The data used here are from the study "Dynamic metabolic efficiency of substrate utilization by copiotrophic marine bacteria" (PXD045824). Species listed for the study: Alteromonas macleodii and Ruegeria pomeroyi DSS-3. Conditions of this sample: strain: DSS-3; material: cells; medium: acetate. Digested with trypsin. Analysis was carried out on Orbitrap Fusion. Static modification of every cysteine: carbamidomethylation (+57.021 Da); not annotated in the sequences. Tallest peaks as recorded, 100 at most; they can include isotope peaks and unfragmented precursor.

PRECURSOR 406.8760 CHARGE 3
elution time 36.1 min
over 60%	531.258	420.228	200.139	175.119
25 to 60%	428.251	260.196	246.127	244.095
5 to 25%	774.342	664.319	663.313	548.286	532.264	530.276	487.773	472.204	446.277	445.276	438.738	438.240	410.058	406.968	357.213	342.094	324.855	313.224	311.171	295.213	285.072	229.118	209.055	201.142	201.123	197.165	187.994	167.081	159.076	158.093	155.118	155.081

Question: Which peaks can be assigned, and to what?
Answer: 260.196 [y2 +IK] | 420.228 [y3 +C] | 548.286 [y4 +Q] | 663.313 [y5 +D] | 200.139 [b2 +AK] | 313.224 [b3 +I] | 428.251 [b4 +D] | 530.276 [y4-H2O] | 531.258 [y4-NH3] | 774.342 [y6-NH3] | 295.213 [b3-H2O] | 201.123 [internal ID-CO] | 229.118 [internal ID] | 244.095 [internal DQ] | 357.213 [internal KID] | 472.204 [internal IDQD] | 201.142 [b2 M+1] | 532.264 [y4-NH3 M+1] | 664.319 [y5 M+1]

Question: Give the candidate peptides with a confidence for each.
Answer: AKIDQDQCIK
Posterior probability: 99%
Next best: -

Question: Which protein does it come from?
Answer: dihydrouracil dehydrogenase (NAD(+)) (SPO1777, Q5LSJ1, Ruegeria pomeroyi), residues 340 to 349.

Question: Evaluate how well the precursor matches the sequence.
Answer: Calculated m/z 406.8764 implies an error of -1.0 ppm.